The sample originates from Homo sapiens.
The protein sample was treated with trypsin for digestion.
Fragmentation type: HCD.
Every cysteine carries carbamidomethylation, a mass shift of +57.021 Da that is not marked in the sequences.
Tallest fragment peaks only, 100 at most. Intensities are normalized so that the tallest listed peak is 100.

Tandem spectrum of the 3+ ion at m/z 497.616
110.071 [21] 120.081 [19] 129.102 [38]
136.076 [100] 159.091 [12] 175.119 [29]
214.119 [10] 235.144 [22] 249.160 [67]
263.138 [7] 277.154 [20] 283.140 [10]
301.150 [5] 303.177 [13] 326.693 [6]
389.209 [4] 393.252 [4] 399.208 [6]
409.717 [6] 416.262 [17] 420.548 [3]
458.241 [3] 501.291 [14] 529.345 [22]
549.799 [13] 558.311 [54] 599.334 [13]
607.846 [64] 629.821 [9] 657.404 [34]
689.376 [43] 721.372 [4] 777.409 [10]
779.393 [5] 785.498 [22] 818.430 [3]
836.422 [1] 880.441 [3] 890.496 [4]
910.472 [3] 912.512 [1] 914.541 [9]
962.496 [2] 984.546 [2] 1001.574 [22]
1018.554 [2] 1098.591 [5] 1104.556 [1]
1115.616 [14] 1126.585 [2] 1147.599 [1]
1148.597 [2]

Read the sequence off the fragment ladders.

The precursor, m/z 497.616 with charge state 3+, has neutral mass 1489.826 Da.

From a start of water plus a proton (19.018), the y ions read from the C-terminal end:
y1 175.119: +156.101 = R
y2 303.177: +128.058 = Q
y3 416.262: +113.085 = L/I
y4 529.345: +113.083 = L/I
y5 657.404: +128.059 = Q
y6 785.498: +128.094 = K
y7 914.541: +129.043 = E
y8 1001.574: +87.033 = S
y9 1115.616: +114.042 = N
Subtract the last y ion from the whole peptide (MH+): 375.22 = residues not identified by this step

b series, N-terminal residue first, counted from a proton (1.007):
b2 277.154: +276.147 = a gap, perhaps L/I + Y
b? 962.496: +685.342 = residues not identified by this step

Joining the ladders at b 277.154 and y 1115.616: 99.07 = V

Sequence with mass gaps: <276.147>VNSEKQLLQR. I and L are not distinguished.

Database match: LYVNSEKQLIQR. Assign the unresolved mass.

276.147: LY, 276.147 by calculation
The whole peptide comes to 1489.825 Da, against 1489.826 measured.

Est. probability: 0.99
Identified fragments: 136.08 imm. Y; 249.16 a2; 607.85 y10 2+; 558.31 y9 2+; 689.38 y11 2+; 657.40 y5; 175.12 y1; 1001.57 y8; 785.50 y6; 529.35 y4; 235.14 YV-CO internal; 277.15 b2; 416.26 y3; 1115.62 y9; 501.29 y8 2+; 599.33 y10-NH3 2+; 549.80 y9-NH3 2+; 303.18 y2; 214.12 VN internal; 283.14 VNS-H2O internal; 914.54 y7; 263.14 YV internal; 301.15 VNS internal; 1098.59 y9-NH3; 393.25 y6 2+; 962.50 b8; 984.55 y8-NH3